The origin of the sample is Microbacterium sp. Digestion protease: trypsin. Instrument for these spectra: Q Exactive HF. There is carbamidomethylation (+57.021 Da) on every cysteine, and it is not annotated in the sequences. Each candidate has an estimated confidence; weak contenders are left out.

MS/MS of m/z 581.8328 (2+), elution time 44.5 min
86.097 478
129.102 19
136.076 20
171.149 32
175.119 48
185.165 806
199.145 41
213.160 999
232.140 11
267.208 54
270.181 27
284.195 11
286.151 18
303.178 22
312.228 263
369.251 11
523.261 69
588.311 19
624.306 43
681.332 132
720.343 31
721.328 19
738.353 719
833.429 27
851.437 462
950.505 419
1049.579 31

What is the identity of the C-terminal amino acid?
R = arginine.

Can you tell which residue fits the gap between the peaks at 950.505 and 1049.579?
With a residue mass of 99.068, valine (V) matches the gap of 99.074.

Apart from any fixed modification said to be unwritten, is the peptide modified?
No, there is none to report.

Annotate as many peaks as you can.
175.119 y1 +R; 232.140 y2 +G; 303.178 y3 +A; 523.261 y5 +GY; 624.306 y6 +T; 681.332 y7 +G; 738.353 y8 +G; 851.437 y9 +L; 950.505 y10 +V; 1049.579 y11 +V; 213.160 b2 +IV; 312.228 b3 +V; 286.151 y3-NH3; 720.343 y8-H2O; 721.328 y8-NH3; 833.429 y9-H2O; 185.165 a2; 171.149 internal VV-CO; 199.145 internal VV; 270.181 internal VLG; 369.251 internal VVLG; 86.097 imm(L/I); 136.076 imm(Y)

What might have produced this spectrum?
IVVLGGTGYAGR
Certainty: 0.99